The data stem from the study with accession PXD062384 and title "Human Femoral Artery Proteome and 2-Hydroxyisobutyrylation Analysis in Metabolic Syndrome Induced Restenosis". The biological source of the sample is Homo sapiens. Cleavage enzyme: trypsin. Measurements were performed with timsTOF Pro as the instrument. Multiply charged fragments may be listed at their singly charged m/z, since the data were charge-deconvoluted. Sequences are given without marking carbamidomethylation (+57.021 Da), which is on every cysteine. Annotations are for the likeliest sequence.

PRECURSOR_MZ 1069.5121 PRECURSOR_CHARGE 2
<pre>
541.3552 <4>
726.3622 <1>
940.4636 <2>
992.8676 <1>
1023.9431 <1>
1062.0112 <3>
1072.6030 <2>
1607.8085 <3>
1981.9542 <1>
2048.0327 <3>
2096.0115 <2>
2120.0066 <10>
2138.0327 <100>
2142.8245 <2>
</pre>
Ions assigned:
- y4, 541.36
- y13, 1607.81
- y16, 1981.95
- parent, 2138.03
Proposed sequence: VGCVDTRSGNCYLDIRPR, probability 60%
Observed mass: 2137.010 Da